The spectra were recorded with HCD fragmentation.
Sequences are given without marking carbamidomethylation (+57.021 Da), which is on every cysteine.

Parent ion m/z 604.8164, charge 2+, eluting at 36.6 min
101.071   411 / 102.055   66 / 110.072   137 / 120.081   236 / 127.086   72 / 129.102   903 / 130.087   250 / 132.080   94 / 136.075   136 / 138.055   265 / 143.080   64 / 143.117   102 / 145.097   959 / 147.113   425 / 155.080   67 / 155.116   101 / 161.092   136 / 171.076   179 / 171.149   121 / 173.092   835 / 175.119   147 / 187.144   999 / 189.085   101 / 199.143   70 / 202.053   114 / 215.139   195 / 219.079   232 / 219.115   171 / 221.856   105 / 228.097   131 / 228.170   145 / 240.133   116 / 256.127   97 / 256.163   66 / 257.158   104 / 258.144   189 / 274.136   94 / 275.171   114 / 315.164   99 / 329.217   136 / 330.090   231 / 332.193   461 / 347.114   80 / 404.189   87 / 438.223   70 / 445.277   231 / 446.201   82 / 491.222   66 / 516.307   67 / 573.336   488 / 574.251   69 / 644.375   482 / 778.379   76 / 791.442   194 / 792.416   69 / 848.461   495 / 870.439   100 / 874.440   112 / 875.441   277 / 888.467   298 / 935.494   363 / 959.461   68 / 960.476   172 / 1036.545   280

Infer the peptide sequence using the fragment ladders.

Precursor m/z = 604.8164, charge = 2+, neutral mass = 1207.618 Da.

The y ladder begins at 19.018 (water plus a proton) and is read from the C-terminus:
y1 147.113: +128.095 = K
y2 275.171: +128.058 = Q
y3 332.193: +57.022 = G
y4 445.277: +113.084 = L/I
y(n) 573.336: +128.059 = a gap (could be Q, or A + G, in either order)
y(n) 644.375: +71.039 = A
y(n) 791.442: +147.067 = F
y(n) 848.461: +57.019 = G
y(n) 935.494: +87.033 = S
y(n) 1036.545: +101.051 = T
Subtracting the last y ion from MH+: 172.08 = a gap (could be A + T, in either order)

b series, N-terminal residue first, counted from a proton (1.007):
b2 173.092: +172.085 = a gap (could be A + T, in either order)
b3 274.136: +101.044 = T

Reading, N- to C-terminus: <gap 172.085>TSGFA<gap 128.059>LGQK (unresolved stretches are given as masses). Each L may be isoleucine.

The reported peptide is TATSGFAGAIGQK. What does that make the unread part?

172.085 = TA (calculated 172.085)
128.059 = GA (calculated 128.059)
Its calculated mass is 1207.620 Da, and the precursor gives 1207.618.

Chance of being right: 99%
Ion assignments:
101.07 Imm-Q
120.08 Imm-F
129.10 y1-H2O
130.09 y1-NH3
145.10 a2
147.11 y1
155.08 b2-H2O
161.09 int(TS-CO)
171.08 int(TS-H2O)
173.09 b2
189.09 int(TS)
256.13 b3-H2O
257.16 y2-H2O
258.14 y2-NH3
274.14 b3
275.17 y2
315.16 y3-NH3
332.19 y3
445.28 y4
573.34 y6
644.38 y7
791.44 y8
848.46 y9
935.49 y10
1036.55 y11